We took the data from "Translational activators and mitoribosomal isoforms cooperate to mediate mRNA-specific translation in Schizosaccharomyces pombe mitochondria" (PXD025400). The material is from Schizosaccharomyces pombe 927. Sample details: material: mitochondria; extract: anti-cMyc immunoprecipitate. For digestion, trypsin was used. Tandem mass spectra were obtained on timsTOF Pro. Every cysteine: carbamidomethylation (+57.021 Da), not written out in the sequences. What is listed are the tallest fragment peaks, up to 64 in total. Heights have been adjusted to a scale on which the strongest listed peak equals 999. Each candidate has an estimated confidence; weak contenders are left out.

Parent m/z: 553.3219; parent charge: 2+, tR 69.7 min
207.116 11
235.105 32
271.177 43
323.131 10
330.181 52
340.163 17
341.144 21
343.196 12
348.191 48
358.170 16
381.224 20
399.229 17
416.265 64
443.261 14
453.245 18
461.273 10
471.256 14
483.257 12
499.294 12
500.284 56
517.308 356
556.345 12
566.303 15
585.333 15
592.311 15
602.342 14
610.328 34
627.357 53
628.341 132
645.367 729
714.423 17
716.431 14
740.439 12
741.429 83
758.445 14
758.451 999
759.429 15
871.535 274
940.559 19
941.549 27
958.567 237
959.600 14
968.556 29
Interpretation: FSILQTQLR
Posterior probability: 99%
Not ruled out: none
Share of listed intensity explained: 91%; Bonds covered: 6 of 8; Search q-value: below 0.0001; Precursor neutral mass: 1104.629 Da; Order not fixed by the main ion series: Q7-R9
Peak annotations:
- y3, 416.265
- y4, 517.308
- y5, 645.367
- y6, 758.451
- y7, 871.535
- y8, 958.567
- b2, 235.105
- b3, 348.191
- b4, 461.273
- y2-NH3, 271.177
- y4-H2O, 499.294
- y4-NH3, 500.284
- y5-H2O, 627.357
- y5-NH3, 628.341
- y6-H2O, 740.439
- y6-NH3, 741.429
- y8-H2O, 940.559
- y8-NH3, 941.549
- b3-H2O, 330.181
- b4-H2O, 443.261
- int QTQ-H2O, 340.163
- int LQT, 343.196
- int QTQ, 358.170
- int LQTQ, 471.256